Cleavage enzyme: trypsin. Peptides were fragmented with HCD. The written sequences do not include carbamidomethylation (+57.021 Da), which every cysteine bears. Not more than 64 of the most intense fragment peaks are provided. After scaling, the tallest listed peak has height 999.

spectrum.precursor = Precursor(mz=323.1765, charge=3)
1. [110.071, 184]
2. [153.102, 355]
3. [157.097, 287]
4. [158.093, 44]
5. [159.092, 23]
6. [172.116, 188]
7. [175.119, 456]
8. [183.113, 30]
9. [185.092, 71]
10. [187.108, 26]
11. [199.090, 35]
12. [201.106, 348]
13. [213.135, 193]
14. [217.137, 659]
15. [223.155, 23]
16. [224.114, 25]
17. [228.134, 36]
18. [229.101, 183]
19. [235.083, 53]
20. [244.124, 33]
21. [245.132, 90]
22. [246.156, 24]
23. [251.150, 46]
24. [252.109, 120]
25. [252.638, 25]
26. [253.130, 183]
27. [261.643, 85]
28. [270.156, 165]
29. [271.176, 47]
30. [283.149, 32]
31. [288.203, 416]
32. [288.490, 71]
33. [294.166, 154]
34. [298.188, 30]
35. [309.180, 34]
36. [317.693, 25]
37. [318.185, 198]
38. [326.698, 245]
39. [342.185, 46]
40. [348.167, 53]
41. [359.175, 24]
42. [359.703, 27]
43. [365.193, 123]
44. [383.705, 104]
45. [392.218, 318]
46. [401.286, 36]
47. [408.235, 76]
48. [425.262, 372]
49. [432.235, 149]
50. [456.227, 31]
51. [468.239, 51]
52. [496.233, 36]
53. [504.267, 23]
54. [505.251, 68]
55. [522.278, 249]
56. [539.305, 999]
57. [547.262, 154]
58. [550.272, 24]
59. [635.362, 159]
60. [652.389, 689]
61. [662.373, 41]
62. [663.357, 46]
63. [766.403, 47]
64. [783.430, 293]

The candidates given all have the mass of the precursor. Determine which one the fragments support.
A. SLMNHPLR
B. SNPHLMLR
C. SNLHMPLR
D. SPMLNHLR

D (SPMLNHLR).

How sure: high
Peak annotations: Imm-H (110.071); a2 (157.097); y1-NH3 (158.093); y1 (175.119); b2 (185.092); int. PM-CO (201.106); y3++ (213.135); int. ML-CO (217.137); int. HL-CO (223.155); int. NH-CO (224.114); int. LN (228.134); int. PM (229.101); int. ML (245.132); int. HL (251.150); int. NH (252.109); y4-NH3++ (261.643); y4++ (270.156); y2-NH3 (271.176); y2 (288.203); y7+++ (294.166); y5-NH3++ (318.185); y5++ (326.698); int. PML (342.185); int. MLN (359.175); int. LNH (365.193); y6-NH3++ (383.705); y6++ (392.218); y3-NH3 (408.235); y3 (425.262); y7-NH3++ (432.235); int. PMLN (456.227); int. MLNH (496.233); y4-NH3 (522.278); y4 (539.305); y5-NH3 (635.362); y5 (652.389); y6-NH3 (766.403); y6 (783.430)